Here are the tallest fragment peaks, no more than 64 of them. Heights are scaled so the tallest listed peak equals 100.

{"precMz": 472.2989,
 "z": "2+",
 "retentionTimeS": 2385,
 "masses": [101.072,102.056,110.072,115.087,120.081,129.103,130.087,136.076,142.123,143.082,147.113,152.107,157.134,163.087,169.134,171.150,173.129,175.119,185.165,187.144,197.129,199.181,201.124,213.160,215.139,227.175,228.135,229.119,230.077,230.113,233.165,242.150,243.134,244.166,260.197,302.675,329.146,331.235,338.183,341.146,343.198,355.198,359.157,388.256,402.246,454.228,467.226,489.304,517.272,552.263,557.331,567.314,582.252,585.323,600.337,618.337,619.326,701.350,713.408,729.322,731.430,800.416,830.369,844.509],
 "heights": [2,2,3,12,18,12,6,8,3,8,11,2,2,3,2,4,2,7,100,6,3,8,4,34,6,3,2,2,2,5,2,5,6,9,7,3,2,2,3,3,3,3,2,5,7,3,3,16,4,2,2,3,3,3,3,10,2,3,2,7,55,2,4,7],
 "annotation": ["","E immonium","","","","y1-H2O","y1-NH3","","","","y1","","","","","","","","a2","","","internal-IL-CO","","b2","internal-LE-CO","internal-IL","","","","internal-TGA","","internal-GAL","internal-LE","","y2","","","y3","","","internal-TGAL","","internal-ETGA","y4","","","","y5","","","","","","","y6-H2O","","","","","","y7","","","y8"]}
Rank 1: VILETGALK
Posterior probability: 90%
Also possible: none close
Mods: none
Calculated mass: 942.5750 Da
Precursor mass error: +8.7 ppm
Share of listed intensity explained: 62%
Cleavages seen: 7 of 8

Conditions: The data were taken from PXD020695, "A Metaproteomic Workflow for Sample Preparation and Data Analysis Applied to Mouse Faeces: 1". Faecal microbial cells extracted in phosphate/Tween buffer, SDS lysis with bead beating, acetone/methanol precipitation, LysC/trypsin digestion, C18 StageTips; EASY-nLC 1200 with 20 cm C18 column, 113 min gradient, Q Exactive HF top-12 DDA with HCD. Conditions of this sample: organism: mouse gut metagenome; material: faeces. Protease for the digest: trypsin. Note that the data were acquired on Q Exactive HF with HCD fragmentation.